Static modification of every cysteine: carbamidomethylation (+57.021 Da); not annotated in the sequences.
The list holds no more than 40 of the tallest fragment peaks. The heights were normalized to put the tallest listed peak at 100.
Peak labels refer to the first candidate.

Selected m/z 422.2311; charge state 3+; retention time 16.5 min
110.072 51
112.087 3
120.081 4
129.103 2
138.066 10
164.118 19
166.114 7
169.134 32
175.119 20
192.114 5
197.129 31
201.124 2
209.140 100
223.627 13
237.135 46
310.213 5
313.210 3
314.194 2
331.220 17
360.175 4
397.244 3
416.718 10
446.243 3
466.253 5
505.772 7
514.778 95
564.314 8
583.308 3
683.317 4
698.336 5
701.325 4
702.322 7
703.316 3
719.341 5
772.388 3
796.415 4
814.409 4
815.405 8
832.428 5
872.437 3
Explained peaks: {"y1 +R": 175.119, "y2 +R": 331.220, "y2 2+": 166.114, "y3 +D": 446.243, "y3 2+": 223.627, "y6 +SAD": 719.341, "y6 2+": 360.175, "y7 +I": 832.428, "y7 2+": 416.718, "y8 2+ +V": 466.253, "y9 2+ +P": 514.778, "y10 2+ +V": 564.314, "b2 +HV": 237.135, "y2-H2O": 313.210, "y2-NH3": 314.194, "y6-H2O": 701.325, "y6-NH3": 702.322, "y7-H2O": 814.409, "y7-NH3": 815.405, "y9-H2O 2+": 505.772, "a2": 209.140, "internal VP-CO": 169.134, "internal VP": 197.129, "internal IS": 201.124, "internal PVI": 310.213, "internal PVIS": 397.244, "internal PVISAD": 583.308, "imm. H": 110.072, "imm. R-NH3": 112.087}
Best hit: HVPVISADDRR, probability 0.99
Modified residues: none | Formula: C53H89N19O17 | Theoretical neutral mass: 1263.6684 Da | Share of listed intensity explained: 89% | Bond coverage: 8 of 10 | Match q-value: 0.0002 | Order not shown by the fragments: S6-D8

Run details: Species listed for the study: Anaerostipes caccae and Pseudoramibacter alactolyticus. Sample conditions: material: cells; time: mid-exponential phase. Digestion of the proteins employed trypsin. Acquisition: HCD on Q Exactive.